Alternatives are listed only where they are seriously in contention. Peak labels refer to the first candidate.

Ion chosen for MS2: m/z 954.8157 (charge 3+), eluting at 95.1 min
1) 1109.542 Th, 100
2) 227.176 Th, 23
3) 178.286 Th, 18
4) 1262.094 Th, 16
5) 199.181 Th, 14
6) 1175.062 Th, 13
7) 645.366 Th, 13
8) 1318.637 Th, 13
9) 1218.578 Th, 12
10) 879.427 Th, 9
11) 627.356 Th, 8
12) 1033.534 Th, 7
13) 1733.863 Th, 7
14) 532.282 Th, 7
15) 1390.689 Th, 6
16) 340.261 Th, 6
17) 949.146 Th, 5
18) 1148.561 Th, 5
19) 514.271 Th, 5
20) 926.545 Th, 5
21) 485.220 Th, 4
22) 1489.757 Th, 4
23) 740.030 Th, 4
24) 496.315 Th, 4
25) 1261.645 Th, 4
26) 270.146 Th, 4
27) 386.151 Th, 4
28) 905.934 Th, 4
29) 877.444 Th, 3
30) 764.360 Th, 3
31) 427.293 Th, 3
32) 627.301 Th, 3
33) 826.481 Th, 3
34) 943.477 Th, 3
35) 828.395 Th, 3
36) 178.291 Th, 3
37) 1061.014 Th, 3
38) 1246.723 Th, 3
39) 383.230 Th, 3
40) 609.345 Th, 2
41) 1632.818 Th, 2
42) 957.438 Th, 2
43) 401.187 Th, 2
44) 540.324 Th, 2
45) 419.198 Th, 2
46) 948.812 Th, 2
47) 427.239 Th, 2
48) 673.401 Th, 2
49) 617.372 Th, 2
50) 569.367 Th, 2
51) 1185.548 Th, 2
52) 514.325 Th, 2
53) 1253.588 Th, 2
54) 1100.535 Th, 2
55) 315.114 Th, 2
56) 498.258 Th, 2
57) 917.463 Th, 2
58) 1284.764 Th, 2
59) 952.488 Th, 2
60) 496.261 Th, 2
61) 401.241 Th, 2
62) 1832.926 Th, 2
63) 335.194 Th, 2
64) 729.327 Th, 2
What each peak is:
* 335.194 = y(3) +STK
* 498.258 = y(4) +Y
* 627.301 = y(5) +E
* 764.360 = y(6) +H
* 877.444 = y(7) +L
* 1033.534 = y(9) +GV
* 1148.561 = y(10) +D
* 1261.645 = y(11) +I
* 1390.689 = y(12) +E
* 1489.757 = y(13) +V
* 1632.818 = y(14) +E[Methyl]
* 1733.863 = y(15) +T
* 1832.926 = y(16) +V
* 952.488 = y(17)++ +A
* 1061.014 = y(19)++ +GC[Carbamidomethyl]
* 1109.542 = y(20)++ +P
* 1175.062 = y(21)++ +M
* 1218.578 = y(22)++ +S
* 1262.094 = y(23)++ +S
* 1318.637 = y(24)++ +L
* 879.427 = y(24)+++
* 227.176 = b(2) +IL
* 340.261 = b(3) +L
* 427.293 = b(4) +S
* 514.325 = b(5) +S
* 645.366 = b(6) +M
* 943.477 = y(17)-H2O++
* 1100.535 = y(20)-H2O++
* 1253.588 = y(23)-NH3++
* 496.315 = b(5)-H2O
* 627.356 = b(6)-H2O
* 199.181 = a(2)
* 617.372 = a(6)
* 948.812 = precursor-H2O+++
* 949.146 = precursor-NH3+++
* 315.114 = internal PGC[Carbamidomethyl]
* 386.151 = internal PGC[Carbamidomethyl]A
* 401.241 = internal LLSS
* 419.198 = internal LSSM
* 485.220 = internal PGC[Carbamidomethyl]AV
Peptide matches:
#1 ILLSSMPGC[Carbamidomethyl]AVTE[Methyl]VEIDGVLHEYSTK (prob. 0.90)
PTMs: carbamidomethylation on C9 and methylation on E13 | Calculated monoisotopic mass: 2861.4191 Da | Mass error: +2.2 ppm | Share of listed intensity explained: 79% | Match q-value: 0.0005 | Protein: DNA-directed RNA polymerase subunit alpha (rpoA, P0A7Z6) | Location: 46-71 | Taxon: Escherichia coli | Order taken from the database: G8-C9, G18-V19, S24-K26

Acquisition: Species of origin: Escherichia coli. Sample details: fraction: peptide SEC fraction 9. Digestion was done with trypsin. These are HCD spectra acquired on Orbitrap Fusion Lumos.